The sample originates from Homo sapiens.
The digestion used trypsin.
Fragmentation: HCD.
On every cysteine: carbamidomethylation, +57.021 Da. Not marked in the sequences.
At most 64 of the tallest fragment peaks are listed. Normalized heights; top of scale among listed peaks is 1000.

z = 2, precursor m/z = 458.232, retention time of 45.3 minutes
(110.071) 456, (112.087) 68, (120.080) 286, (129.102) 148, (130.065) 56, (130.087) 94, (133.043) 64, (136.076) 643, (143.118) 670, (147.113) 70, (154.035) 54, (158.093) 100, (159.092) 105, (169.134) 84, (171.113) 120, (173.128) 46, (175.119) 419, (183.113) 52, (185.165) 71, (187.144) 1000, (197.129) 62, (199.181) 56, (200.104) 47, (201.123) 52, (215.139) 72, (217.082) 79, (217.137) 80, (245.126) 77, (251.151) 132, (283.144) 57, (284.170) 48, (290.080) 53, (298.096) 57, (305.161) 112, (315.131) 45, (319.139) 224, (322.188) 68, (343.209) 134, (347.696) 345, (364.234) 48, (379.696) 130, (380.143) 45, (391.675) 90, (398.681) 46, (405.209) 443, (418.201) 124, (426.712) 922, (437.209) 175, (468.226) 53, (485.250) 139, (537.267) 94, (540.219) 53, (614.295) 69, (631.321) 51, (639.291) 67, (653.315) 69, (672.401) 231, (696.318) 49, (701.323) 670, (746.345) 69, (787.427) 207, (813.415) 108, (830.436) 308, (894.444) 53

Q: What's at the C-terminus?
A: R (arginine).

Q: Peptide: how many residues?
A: It contains 7 residues.

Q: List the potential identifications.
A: TLSEYFR [99%]

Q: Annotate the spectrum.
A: 112.087 (imm. R-NH3), 120.080 (imm. F), 136.076 (imm. Y), 158.093 (y1-NH3), 175.119 (y1), 187.144 (a2), 197.129 (b2-H2O), 215.139 (b2), 305.161 (y2-NH3), 322.188 (y2), 380.143 (internal SEY), 468.226 (y3-NH3), 485.250 (y3), 614.295 (y4), 701.323 (y5)